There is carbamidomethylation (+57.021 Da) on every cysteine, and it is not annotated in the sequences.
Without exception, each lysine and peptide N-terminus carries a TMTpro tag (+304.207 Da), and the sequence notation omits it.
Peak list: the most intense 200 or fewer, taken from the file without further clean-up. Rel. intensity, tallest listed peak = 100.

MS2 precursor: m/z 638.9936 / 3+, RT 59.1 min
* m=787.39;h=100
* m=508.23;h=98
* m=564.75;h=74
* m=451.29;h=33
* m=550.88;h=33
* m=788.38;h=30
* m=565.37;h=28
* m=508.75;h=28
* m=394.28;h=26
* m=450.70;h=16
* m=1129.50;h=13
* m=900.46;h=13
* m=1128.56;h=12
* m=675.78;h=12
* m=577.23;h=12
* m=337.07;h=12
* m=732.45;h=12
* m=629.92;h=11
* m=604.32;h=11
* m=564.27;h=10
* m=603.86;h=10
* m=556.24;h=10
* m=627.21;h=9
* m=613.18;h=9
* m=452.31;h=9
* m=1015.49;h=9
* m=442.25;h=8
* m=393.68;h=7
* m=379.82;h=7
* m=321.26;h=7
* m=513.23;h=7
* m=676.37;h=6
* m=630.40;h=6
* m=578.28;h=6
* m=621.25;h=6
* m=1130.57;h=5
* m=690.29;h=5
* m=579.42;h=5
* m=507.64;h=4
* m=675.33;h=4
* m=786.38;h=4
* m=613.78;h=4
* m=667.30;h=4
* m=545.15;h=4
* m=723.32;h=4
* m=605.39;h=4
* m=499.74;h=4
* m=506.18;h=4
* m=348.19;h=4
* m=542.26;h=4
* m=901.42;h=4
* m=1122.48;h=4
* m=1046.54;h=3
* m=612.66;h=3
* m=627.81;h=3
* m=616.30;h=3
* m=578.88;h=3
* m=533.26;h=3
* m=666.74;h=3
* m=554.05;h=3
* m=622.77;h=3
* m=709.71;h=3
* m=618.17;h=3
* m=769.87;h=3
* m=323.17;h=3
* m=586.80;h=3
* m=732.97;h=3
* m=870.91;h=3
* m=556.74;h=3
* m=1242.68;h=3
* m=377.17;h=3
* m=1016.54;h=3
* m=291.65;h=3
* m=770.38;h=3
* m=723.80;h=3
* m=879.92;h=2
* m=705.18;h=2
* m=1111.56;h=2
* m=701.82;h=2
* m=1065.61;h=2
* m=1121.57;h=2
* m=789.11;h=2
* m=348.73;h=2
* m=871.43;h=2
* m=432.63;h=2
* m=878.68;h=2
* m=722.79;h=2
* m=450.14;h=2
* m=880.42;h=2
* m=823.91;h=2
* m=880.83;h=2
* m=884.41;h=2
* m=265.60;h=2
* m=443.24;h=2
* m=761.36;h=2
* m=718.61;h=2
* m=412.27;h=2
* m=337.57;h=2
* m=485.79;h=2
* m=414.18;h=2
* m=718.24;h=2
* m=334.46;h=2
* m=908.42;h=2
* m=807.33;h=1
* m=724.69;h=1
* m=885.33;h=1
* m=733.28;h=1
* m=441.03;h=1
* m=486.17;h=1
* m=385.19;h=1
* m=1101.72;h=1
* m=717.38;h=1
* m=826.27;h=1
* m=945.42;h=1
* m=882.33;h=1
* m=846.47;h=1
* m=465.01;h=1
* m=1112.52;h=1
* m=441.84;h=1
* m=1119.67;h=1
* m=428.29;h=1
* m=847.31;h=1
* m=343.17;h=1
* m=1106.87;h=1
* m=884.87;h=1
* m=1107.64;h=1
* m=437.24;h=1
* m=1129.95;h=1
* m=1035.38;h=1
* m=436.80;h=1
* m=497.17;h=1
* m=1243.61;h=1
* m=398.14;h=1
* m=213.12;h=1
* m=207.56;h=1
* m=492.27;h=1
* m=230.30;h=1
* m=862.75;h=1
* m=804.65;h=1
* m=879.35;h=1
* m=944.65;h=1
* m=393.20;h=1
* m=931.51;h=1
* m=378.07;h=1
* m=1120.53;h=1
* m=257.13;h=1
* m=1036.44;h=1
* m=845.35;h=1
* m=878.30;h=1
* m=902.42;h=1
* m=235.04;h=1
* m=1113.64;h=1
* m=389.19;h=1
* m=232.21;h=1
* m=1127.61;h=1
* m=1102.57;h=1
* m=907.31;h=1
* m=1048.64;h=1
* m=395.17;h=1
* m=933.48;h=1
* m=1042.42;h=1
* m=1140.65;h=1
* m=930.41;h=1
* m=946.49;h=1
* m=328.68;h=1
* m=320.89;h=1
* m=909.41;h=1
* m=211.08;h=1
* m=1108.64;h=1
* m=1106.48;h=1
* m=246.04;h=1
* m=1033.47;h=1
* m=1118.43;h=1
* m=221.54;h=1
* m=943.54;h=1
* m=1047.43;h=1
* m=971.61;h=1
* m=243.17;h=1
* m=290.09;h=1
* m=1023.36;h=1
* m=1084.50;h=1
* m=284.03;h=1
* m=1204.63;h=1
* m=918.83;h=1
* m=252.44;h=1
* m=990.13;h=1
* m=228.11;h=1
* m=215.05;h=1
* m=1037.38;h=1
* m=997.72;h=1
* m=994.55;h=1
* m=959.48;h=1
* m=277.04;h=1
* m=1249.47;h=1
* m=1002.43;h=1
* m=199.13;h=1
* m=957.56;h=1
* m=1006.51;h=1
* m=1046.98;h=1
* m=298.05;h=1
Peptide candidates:
1) HACINDLPIAESDR	99%
Mods: only the fixed ones; Elemental formula: C74[13C]7H132N22[15N]2O27S; Monoisotopic mass: 1913.9590 Da; Precursor error: -0.0 ppm; Matched intensity: 52%; From protein: COGs COG3558 (KY5_7321c, A0A291QKV2); Location: 123-136; Observed mass: 1913.959 Da; Residues whose order the peaks leave open: N5-L7, S12-D13
Fragment ions: 377.17 is y3, 506.18 is y4, 577.23 is y5, 690.29 is y6, 787.39 is y7, 394.28 is y7^2, 1129.50 is y10, 565.37 is y10^2, 1242.68 is y11, 701.82 is y12^2, 442.25 is b1, 513.23 is b2, 337.07 is b3^2, 786.38 is b4, 1128.56 is b7, 564.75 is b7^2, 769.87 is b11^2, 870.91 is b13^2, 604.32 is b8-H2O^2, 450.70 is y8^2 or b5^2, 508.23 is y9^2 or b6^2, 900.46 is b5 or y8, 1015.49 is y9 or b6, 378.07 is y3 M+1, 443.24 is b1 M+1, 578.28 is y5 M+1, 788.38 is y7 M+1, 1243.61 is y11 M+1

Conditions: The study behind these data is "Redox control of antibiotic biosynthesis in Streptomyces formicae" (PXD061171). The sample analysed here came from Streptomyces formicae. Experimental condition: material: whole-cell biomass; medium: SFM agar; time: 5 days growth. Proteolytic enzyme: trypsin. How were the spectra acquired? On Orbitrap Eclipse, using CID. MS2 resolution: low (0.5 m/z tolerance).